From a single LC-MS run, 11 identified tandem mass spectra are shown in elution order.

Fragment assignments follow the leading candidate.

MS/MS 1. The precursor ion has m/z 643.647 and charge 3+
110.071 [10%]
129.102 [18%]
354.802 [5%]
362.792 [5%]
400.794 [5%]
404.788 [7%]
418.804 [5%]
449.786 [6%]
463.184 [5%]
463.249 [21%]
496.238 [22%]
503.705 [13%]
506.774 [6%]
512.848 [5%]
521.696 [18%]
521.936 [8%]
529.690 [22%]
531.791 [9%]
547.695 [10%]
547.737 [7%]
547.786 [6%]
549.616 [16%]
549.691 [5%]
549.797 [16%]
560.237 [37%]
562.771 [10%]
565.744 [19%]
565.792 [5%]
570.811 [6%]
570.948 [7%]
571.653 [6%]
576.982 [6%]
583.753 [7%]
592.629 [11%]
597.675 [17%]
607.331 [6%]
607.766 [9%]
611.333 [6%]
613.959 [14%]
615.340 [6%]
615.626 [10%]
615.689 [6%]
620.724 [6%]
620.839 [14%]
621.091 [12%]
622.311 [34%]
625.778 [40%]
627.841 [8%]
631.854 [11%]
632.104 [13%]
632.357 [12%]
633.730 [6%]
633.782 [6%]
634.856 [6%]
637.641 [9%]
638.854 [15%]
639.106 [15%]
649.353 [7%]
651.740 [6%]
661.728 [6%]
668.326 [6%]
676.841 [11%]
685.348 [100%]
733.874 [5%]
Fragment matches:
y4: 463.184
y5: 560.237
b9++: 463.249
b11++: 570.811
b12++: 627.841
b13++: 685.348
b14++: 733.874
y5-CH4SO: 496.238
b13-NH3++: 676.841
prec-CH4SO+++: 622.311
prec-H2O+++: 637.641
Putative peptide: VRRGNVAGDSKNDPPM[Oxidation]EA
Posterior probability: 90%
Formula: C77H129N27O29S; Calculated monoisotopic mass: 1927.9170 Da; Bond coverage: 5 of 17

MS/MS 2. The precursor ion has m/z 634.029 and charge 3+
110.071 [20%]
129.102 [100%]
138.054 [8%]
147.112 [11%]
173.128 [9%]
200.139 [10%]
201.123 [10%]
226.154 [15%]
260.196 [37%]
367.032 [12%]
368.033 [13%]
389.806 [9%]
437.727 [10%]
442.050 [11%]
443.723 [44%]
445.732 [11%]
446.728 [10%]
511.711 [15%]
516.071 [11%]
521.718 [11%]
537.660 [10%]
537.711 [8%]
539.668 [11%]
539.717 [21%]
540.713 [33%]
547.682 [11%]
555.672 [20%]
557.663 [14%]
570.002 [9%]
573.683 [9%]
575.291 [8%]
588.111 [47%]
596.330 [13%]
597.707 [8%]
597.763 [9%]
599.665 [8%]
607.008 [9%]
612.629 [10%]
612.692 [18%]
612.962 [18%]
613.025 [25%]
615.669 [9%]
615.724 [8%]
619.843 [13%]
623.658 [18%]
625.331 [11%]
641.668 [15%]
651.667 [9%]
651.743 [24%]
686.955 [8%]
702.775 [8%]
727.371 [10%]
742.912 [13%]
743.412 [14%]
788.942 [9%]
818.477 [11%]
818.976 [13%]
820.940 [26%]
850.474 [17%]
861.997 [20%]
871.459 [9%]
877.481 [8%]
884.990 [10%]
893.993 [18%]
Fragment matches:
y1: 147.112
y2: 260.196
y6: 727.371
y12++: 742.912
y14++: 850.474
y15++: 893.993
y15+++: 596.330
b2: 201.123
b14++: 820.940
b15++: 877.481
y1-H2O: 129.102
y14-CH4SO++: 818.477
y15-CH4SO++: 861.997
y15-H2O++: 884.990
a2: 173.128
prec-CH4SO+++: 612.692
H immonium: 110.071
prec-CH4SO+++ isotope: 613.025
y12++ isotope: 743.412
y14-CH4SO++ isotope: 818.976
Putative peptide: ISSKLQLM[Oxidation]KKHQSDLK
Posterior probability: 90%
Formula: C82H146N24O25S; Calculated monoisotopic mass: 1899.0612 Da; Bond coverage: 6 of 15

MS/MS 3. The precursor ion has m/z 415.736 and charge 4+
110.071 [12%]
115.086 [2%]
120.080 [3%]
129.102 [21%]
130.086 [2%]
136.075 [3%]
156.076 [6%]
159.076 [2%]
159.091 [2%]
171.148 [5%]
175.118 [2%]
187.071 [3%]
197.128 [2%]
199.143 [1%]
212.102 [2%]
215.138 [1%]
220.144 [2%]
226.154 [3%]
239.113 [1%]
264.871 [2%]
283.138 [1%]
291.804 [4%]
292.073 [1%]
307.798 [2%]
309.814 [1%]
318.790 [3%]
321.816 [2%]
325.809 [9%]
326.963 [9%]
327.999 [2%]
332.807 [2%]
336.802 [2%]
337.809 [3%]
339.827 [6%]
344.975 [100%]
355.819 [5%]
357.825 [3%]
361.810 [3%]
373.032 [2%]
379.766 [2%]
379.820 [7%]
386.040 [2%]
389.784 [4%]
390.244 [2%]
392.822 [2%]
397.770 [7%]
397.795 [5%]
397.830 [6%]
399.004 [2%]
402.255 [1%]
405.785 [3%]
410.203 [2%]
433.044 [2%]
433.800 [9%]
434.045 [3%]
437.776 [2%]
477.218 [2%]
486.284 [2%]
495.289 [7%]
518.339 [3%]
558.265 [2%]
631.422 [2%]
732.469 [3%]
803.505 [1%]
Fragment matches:
y3: 390.244
y4: 518.339
y5: 631.422
y6: 732.469
y7: 803.505
y7++: 402.255
y8++: 437.776
y9++: 495.289
b5: 558.265
y1-H2O: 129.102
y1-NH3: 130.086
y9-H2O++: 486.284
b4-NH3: 410.203
Putative peptide: SKPNMIDAATLKSRK
Posterior probability: 90%
Formula: C70H126N22O22S; Calculated monoisotopic mass: 1658.9138 Da; Bond coverage: 8 of 14

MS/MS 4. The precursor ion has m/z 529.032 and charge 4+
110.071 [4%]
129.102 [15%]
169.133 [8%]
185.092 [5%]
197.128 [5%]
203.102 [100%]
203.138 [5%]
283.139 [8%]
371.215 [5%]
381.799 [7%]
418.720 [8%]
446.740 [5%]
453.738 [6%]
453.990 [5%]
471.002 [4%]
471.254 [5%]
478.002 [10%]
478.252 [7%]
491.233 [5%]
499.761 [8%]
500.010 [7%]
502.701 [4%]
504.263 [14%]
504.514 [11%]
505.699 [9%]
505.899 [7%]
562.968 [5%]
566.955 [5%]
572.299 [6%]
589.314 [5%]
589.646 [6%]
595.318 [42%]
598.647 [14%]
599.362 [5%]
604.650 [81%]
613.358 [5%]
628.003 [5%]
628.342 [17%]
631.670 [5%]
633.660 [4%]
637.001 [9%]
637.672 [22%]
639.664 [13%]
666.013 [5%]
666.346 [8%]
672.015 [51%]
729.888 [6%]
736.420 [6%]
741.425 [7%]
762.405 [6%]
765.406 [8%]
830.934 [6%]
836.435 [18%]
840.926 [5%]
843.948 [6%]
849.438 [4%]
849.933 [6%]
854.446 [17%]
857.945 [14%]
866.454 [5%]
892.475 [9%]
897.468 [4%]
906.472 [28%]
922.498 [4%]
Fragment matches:
y2: 203.102
y14++: 762.405
y15++: 830.934
y16++: 866.454
y18+++: 639.664
y19+++: 672.015
y19++++: 504.263
b2: 197.128
b18+++: 637.672
y2-H2O: 185.092
y16-NH3++: 857.945
a2: 169.133
int(PGQ): 283.139
int(PGQAH): 491.233
H immonium: 110.071
y19++++ isotope: 504.514
Putative peptide: VPGQAHAQVTWHKRGGSLPS
Posterior probability: 90%
Formula: C93H145N31O26; Calculated monoisotopic mass: 2112.0977 Da; Bond coverage: 6 of 19

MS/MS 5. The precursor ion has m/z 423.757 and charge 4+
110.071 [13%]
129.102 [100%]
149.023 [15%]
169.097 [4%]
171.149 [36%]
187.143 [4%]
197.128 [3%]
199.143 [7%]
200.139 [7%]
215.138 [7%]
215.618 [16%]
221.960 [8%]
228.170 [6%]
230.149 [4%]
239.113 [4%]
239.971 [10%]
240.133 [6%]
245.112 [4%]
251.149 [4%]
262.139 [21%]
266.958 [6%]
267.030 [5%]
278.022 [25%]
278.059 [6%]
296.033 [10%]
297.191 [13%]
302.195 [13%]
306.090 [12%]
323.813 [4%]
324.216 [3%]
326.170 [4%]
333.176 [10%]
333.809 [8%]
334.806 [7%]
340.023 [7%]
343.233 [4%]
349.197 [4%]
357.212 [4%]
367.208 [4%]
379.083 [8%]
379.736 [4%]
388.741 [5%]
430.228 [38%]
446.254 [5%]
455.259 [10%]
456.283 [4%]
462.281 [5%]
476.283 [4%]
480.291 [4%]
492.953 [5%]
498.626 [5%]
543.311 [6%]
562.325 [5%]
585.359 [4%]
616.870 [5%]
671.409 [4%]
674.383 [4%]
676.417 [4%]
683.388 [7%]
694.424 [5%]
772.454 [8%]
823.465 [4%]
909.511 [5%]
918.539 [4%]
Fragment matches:
y2: 262.139
y3: 333.176
y4: 430.228
y4++: 215.618
y5: 543.311
y6: 671.409
y7: 772.454
y8: 909.511
y8++: 455.259
y10++: 562.325
y12++: 683.388
y13+++: 498.626
b2: 199.143
b4: 456.283
y2-NH3: 245.112
y8-H2O++: 446.254
y12-H2O++: 674.383
a2: 171.149
int(PAK): 297.191
int(TKL): 343.233
int(HTK-H2O): 349.197
int(VKE): 357.212
int(HTK): 367.208
int(IHTK): 480.291
H immonium: 110.071
Putative peptide: VVKEITIHTKLPAKD
Posterior probability: 99%
Formula: C77H134N20O22; Calculated monoisotopic mass: 1690.9982 Da; Bond coverage: 11 of 14

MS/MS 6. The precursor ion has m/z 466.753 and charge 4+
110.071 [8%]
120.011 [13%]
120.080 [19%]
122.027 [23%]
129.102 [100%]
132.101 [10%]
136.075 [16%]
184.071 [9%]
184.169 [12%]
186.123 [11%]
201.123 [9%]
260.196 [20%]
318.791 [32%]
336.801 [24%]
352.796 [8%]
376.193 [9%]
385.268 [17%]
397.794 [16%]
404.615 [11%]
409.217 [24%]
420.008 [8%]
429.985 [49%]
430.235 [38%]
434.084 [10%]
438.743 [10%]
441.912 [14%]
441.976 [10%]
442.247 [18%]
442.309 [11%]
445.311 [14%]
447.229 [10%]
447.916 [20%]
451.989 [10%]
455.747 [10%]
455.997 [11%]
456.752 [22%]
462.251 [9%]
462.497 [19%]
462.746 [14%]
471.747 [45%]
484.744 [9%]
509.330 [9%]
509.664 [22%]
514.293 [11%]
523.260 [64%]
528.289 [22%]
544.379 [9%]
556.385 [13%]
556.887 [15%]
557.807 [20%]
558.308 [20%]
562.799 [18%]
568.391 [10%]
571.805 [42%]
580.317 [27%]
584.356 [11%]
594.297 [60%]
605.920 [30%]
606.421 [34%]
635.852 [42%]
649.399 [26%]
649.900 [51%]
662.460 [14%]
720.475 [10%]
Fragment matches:
y3: 409.217
y4: 523.260
y5: 594.297
b7++: 471.747
b8++: 528.289
b9++: 571.805
b10++: 635.852
b11+++: 447.916
b7-H2O++: 462.746
b9-H2O++: 562.799
prec-H2O++++: 462.251
prec-NH3++++: 462.497
F immonium: 120.080
Putative peptide: TNRRVWELSKANSRF
Posterior probability: 90%
Formula: C81H130N28O23; Calculated monoisotopic mass: 1862.9864 Da; Bond coverage: 6 of 14

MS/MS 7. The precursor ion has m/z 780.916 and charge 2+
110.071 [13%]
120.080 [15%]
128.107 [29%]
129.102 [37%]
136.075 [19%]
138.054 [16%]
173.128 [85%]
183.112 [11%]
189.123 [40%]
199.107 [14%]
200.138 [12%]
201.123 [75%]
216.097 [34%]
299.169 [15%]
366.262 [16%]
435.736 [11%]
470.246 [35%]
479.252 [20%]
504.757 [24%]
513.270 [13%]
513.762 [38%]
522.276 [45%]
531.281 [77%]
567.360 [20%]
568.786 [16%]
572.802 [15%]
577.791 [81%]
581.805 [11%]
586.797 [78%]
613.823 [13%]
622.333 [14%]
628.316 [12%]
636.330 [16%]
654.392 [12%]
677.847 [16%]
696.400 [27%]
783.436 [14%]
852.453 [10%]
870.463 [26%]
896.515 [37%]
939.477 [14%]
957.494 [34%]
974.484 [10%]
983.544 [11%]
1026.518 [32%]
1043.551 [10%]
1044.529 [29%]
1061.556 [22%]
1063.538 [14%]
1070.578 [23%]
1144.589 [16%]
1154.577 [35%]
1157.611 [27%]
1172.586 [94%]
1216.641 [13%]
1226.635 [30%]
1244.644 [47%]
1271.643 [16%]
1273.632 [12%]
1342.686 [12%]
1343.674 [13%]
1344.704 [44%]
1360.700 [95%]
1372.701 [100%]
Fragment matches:
y2: 189.123
y10: 1063.538
y11++: 581.805
y13: 1360.700
b2: 201.123
b6: 654.392
b8: 896.515
b9: 983.544
b10: 1070.578
b11: 1157.611
b12: 1244.644
b13: 1372.701
y3-H2O: 299.169
y11-H2O: 1144.589
y11-H2O++: 572.802
y13-H2O: 1342.686
y13-NH3: 1343.674
b2-H2O: 183.112
b12-H2O: 1226.635
b12-H2O++: 613.823
b13-H2O++: 677.847
a2: 173.128
a12: 1216.641
a13: 1344.704
int(PTVRI): 567.360
int(PTVRIE): 696.400
Putative peptide: VTPTVRIESSSSQVA
Posterior probability: 99%
Formula: C65H113N19O25; Calculated monoisotopic mass: 1559.8155 Da; Bond coverage: 10 of 14

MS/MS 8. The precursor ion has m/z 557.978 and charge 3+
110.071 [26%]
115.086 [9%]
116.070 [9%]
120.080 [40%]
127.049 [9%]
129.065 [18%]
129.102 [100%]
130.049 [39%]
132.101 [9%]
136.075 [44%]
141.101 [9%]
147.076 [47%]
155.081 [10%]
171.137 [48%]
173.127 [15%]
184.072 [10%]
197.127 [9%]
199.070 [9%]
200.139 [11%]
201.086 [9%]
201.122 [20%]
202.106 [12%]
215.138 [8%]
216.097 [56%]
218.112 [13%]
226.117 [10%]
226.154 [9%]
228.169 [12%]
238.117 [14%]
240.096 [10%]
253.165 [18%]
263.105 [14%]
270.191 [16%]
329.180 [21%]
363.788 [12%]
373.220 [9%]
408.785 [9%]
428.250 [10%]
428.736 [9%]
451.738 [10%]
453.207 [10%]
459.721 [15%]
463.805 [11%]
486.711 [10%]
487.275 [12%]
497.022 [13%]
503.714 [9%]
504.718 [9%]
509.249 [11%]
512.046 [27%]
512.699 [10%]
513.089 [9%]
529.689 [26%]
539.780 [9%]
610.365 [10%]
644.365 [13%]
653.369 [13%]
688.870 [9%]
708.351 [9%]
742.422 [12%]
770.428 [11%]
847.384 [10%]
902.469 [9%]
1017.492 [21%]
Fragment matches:
y1: 147.076
y2: 218.112
b2: 216.097
b3: 329.180
b4: 428.250
b6: 742.422
y1-H2O: 129.065
y1-NH3: 130.049
y2-NH3: 201.086
b2-NH3: 199.070
Putative peptide: TNIVKWITKQQNAQ
Posterior probability: 90%
Formula: C74H122N22O22; Calculated monoisotopic mass: 1670.9104 Da; Bond coverage: 6 of 13

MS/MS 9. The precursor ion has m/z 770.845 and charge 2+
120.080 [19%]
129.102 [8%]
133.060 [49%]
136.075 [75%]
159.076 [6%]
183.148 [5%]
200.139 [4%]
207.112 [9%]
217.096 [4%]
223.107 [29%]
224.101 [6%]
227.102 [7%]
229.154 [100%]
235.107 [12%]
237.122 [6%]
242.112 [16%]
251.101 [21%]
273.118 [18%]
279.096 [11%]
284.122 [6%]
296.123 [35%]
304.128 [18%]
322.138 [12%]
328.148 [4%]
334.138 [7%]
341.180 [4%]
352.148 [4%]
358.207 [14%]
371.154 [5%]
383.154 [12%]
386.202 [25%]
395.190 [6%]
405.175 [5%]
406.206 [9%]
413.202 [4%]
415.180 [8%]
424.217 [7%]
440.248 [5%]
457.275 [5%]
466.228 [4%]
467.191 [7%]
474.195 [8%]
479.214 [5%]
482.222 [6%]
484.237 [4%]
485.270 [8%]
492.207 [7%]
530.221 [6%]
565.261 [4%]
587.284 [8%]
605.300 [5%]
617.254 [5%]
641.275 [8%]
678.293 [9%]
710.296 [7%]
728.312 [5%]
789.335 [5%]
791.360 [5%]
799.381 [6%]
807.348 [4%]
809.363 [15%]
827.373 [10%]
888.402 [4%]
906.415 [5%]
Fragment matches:
y1: 133.060
y2: 296.123
y3: 383.154
y4: 530.221
y5: 617.254
b2: 159.076
y2-NH3: 279.096
b3-H2O: 242.112
b4-H2O: 405.175
b5-H2O: 492.207
b8-H2O: 807.348
b9-H2O: 906.415
int(SFS-H2O): 304.128
int(SFS): 322.138
int(STY-H2O): 334.138
int(STY): 352.148
int(YSID): 479.214
F immonium: 120.080
Y immonium: 136.075
Putative peptide: ASTYSIDSVSFSYN
Posterior probability: 90%
Formula: C68H97N15O26; Calculated monoisotopic mass: 1539.6729 Da; Bond coverage: 6 of 13

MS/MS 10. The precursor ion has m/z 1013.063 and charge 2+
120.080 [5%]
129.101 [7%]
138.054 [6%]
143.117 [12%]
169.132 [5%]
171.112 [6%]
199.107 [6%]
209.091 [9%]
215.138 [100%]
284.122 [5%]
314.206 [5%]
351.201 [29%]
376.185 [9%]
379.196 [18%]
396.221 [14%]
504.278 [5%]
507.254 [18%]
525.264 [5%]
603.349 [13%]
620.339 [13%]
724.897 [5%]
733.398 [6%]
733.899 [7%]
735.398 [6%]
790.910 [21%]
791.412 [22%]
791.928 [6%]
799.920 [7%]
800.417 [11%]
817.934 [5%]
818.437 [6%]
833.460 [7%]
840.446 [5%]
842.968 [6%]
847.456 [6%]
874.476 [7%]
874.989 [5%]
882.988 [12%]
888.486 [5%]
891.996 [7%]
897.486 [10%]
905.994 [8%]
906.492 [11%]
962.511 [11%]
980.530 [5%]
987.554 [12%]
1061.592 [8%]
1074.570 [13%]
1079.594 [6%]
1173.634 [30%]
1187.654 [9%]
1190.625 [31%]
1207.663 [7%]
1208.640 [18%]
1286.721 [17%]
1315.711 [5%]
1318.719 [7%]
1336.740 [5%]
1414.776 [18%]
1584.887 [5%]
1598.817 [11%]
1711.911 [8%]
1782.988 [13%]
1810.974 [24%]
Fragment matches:
y2: 215.138
y3: 314.206
b3: 284.122
b5: 525.264
b8: 980.530
b9: 1079.594
b10: 1208.640
b11: 1336.740
b13: 1598.817
b13++: 799.920
b14: 1711.911
b15: 1810.974
b15++: 905.994
b2-H2O: 209.091
b4-H2O: 379.196
b5-H2O: 507.254
b6-H2O: 620.339
b8-H2O: 962.511
b9-H2O: 1061.592
b10-H2O: 1190.625
b11-H2O: 1318.719
b12-H2O++: 733.398
b12-NH3++: 733.899
b13-H2O++: 790.910
b13-NH3++: 791.412
b14-H2O++: 847.456
b15-NH3++: 897.486
a2: 199.107
a15: 1782.988
int(GL-CO): 143.117
int(GL): 171.112
int(FDL): 376.185
int(PGLQ): 396.221
int(VEKF): 504.278
F immonium: 120.080
b13++ isotope: 800.417
b15++ isotope: 906.492
Putative peptide: EPGLQIWRVEKFDLVPV
Posterior probability: 99%
Formula: C96H149N23O25; Calculated monoisotopic mass: 2024.1095 Da; Bond coverage: 9 of 16

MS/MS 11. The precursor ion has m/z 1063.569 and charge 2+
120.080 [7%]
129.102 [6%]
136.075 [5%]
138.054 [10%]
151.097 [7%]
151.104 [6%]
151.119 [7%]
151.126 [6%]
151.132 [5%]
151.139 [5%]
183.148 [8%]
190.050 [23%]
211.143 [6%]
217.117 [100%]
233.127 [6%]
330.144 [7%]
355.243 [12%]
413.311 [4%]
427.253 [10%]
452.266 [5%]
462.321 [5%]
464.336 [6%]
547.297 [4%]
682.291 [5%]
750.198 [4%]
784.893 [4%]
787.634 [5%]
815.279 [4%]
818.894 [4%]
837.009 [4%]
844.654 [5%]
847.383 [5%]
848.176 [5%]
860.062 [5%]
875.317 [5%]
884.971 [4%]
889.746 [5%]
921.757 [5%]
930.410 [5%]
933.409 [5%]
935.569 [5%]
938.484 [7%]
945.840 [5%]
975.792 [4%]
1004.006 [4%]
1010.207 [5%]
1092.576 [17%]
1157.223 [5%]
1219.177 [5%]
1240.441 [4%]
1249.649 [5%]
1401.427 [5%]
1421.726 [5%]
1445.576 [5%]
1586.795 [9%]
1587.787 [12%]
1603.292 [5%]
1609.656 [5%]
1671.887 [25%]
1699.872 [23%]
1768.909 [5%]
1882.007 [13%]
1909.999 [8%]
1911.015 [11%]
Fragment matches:
y2: 217.117
y4: 427.253
b3: 355.243
b9: 1092.576
b13: 1586.795
b14: 1699.872
b16: 1909.999
b12-H2O: 1421.726
b13-H2O++: 784.893
a14: 1671.887
a16: 1882.007
F immonium: 120.080
Y immonium: 136.075
b13 isotope: 1587.787
b16 isotope: 1911.015
Putative peptide: RVVPYFTQTPYSFLPLPT
Posterior probability: 90%
Formula: C104H152N22O26; Calculated monoisotopic mass: 2125.1248 Da; Bond coverage: 5 of 17

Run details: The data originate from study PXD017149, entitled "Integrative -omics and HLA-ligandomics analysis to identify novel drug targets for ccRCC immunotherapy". Sample organism: Homo sapiens. HLA class I (W6/32) and class II (Tü39, L243) peptide complexes immunoaffinity purified from tissue; peptides analysed by reversed-phase nanoLC-MS/MS on LTQ Orbitrap, five technical replicates per sample; Proteome Discoverer search, unspecific cleavage, 5% FDR. Sample details: material: tumor tissue; clinical group: clear cell renal cell carcinoma; extract: HLA class II peptides (Tü39 and L243 immunoprecipitation). Which protease was used? None; the peptides were measured undigested. Instrument = LTQ Orbitrap; fragmentation = HCD.